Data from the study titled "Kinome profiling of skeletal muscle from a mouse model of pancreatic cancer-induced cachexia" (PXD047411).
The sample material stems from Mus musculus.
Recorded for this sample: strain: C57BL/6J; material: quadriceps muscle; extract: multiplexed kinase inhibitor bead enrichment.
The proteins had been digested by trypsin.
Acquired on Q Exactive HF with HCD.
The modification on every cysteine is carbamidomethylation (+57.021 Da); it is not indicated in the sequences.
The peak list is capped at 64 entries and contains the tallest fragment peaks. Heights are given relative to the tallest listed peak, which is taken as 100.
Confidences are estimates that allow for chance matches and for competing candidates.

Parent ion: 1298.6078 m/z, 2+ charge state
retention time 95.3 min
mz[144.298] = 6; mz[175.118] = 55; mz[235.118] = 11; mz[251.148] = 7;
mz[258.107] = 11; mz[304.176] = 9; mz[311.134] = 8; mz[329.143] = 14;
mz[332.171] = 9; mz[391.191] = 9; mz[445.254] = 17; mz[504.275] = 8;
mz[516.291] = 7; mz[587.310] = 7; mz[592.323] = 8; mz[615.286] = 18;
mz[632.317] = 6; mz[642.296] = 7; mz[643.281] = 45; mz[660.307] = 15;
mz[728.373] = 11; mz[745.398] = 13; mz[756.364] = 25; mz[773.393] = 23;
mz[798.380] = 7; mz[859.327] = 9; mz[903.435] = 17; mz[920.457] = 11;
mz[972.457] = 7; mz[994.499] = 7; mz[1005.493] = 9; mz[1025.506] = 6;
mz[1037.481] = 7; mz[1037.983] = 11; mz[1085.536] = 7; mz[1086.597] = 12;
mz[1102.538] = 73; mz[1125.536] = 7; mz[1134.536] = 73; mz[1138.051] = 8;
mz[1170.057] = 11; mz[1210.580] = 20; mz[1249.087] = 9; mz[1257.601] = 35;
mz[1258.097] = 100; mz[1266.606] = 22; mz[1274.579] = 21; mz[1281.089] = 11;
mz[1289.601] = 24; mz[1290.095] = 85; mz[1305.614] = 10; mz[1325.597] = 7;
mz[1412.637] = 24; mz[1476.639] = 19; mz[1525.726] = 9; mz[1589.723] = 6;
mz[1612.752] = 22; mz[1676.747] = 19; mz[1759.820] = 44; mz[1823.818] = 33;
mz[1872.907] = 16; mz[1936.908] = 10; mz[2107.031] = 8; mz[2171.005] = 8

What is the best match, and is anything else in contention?
QEAPPHIFSISDNAYQFM[+15.9949]LTDR, confident, 99%

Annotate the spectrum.
175.12 y1, 235.12 PH internal, 251.15 HI internal, 258.11 b2, 311.13 b3-H2O, 329.14 b3, 332.17 PPH internal, 391.19 y3, 445.25 PPHI internal, 504.28 y4, 587.31 y5-CH4SO, 592.32 PPHIF internal, 632.32 a6, 642.30 b6-H2O, 643.28 b6-NH3, 660.31 b6, 745.40 a7, 756.36 b7-NH3, 773.39 b7, 798.38 y6, 903.44 b8-NH3, 920.46 b8, 1025.51 y8-CH4SO, 1037.48 y17^2, 1037.98 y17^2 13C, 1102.54 y19-CH4SO^2, 1125.54 y19-H2O^2, 1134.54 y19^2, 1138.05 y20-CH4SO^2, 1170.06 y20^2, 1210.58 y10-CH4SO, 1266.61 precursor-CH4SO^2, 1274.58 y10, 1289.60 precursor-H2O^2, 1290.10 precursor-NH3^2, 1305.61 b12-NH3, 1325.60 y11-CH4SO, 1412.64 y12-CH4SO, 1476.64 y12, 1525.73 y13-CH4SO, 1589.72 y13, 1612.75 y14-CH4SO, 1676.75 y14, 1759.82 y15-CH4SO, 1823.82 y15, 1872.91 y16-CH4SO, 1936.91 y16, 2171.01 y18

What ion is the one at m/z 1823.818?
Ion y15 is the peak at m/z 1823.818: the last 15 residues (FSISDNAYQFMLTDR), charge 1+.

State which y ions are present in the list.
y1, y3, y4, y6, y10, y12, y13, y14, y15, y16, y17, y18, y19 and y20.

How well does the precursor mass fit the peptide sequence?
Computed m/z 1298.6105, giving -2.1 ppm error.